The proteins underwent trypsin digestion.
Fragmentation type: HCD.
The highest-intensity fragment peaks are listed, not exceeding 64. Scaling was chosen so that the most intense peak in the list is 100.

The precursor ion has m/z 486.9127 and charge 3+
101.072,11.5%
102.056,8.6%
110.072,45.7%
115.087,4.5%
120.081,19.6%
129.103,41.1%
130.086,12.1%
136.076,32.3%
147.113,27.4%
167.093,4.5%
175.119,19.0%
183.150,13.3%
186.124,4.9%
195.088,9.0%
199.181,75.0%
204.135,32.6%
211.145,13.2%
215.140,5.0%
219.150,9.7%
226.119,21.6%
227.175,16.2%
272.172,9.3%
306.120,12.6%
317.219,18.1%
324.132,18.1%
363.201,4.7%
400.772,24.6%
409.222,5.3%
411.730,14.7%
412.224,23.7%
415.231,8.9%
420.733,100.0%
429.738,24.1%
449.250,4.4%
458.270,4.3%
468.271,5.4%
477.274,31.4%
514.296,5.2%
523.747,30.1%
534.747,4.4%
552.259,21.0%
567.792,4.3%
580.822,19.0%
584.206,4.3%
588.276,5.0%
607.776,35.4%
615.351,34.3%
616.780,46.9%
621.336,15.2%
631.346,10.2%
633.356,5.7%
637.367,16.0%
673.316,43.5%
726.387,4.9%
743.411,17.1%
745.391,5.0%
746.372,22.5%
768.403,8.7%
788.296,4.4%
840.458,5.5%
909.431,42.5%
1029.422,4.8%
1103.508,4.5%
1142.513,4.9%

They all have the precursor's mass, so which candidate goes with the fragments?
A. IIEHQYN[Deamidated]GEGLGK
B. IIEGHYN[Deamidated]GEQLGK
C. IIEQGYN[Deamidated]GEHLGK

Which one? B, IIEGHYN[Deamidated]GEQLGK. Matching the b and y ions to the spectrum gives 10 for A, 13 for B and 9 for C.

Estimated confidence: firm, 98%
Labelled peaks:
101.072: Imm-Q
102.056: Imm-E
110.072: Imm-H
129.103: y1-H2O
130.086: y1-NH3
136.076: Imm-Y
147.113: y1
167.093: internal GH-CO
186.124: y2-H2O
195.088: internal GH
199.181: a2
204.135: y2
227.175: b2
306.120: internal EGH-H2O
317.219: y3
324.132: internal EGH
523.747: y9++
552.259: y10++
607.776: y11-H2O++
616.780: y11++
631.346: y6
673.316: y12++
746.372: y7
909.431: y8
1103.508: y10
1142.513: b10